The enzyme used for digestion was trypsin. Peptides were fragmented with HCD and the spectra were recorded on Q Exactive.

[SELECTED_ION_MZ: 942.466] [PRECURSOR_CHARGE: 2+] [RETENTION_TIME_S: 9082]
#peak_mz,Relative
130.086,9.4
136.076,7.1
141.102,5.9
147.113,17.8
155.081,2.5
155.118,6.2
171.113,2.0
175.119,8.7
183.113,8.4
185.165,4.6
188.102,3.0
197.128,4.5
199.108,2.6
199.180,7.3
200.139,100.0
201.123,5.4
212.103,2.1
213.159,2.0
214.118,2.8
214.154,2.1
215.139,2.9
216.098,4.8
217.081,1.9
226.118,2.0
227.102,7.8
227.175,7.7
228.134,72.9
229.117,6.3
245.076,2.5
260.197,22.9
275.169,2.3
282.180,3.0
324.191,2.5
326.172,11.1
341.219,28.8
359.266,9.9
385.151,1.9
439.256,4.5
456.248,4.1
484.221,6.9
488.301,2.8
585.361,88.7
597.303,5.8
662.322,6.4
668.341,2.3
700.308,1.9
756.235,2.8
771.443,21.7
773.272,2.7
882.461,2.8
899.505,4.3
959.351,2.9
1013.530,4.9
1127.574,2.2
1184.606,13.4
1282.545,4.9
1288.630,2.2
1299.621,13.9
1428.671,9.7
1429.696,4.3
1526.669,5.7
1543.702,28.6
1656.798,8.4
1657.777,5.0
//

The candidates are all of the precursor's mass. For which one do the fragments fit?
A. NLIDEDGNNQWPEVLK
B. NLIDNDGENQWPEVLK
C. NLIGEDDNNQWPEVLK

Answer: A, NLIDEDGNNQWPEVLK.

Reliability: 99%
Fragment annotation:
| m/z | ion |
|---|---|
| 130.086 | y1-NH3 |
| 147.113 | y1 |
| 185.165 | internal VL-CO |
| 199.108 | internal PE-CO |
| 199.180 | internal LI-CO |
| 200.139 | a2 |
| 201.123 | internal ID-CO |
| 213.159 | internal VL |
| 217.081 | internal DE-CO |
| 227.102 | internal PE |
| 227.175 | internal LI |
| 228.134 | b2 |
| 229.117 | internal ID |
| 245.076 | internal DE |
| 260.197 | y2 |
| 324.191 | b3-NH3 |
| 326.172 | internal PEV |
| 341.219 | b3 |
| 359.266 | y3 |
| 439.256 | internal PEVL |
| 456.248 | b4 |
| 488.301 | y4 |
| 585.361 | y5 |
| 700.308 | b6 |
| 771.443 | y6 |
| 882.461 | y7-NH3 |
| 899.505 | y7 |
| 1013.530 | y8 |
| 1127.574 | y9 |
| 1184.606 | y10 |
| 1282.545 | b11-NH3 |
| 1299.621 | y11 |
| 1428.671 | y12 |
| 1526.669 | y13-NH3 |
| 1543.702 | y13 |
| 1656.798 | y14 |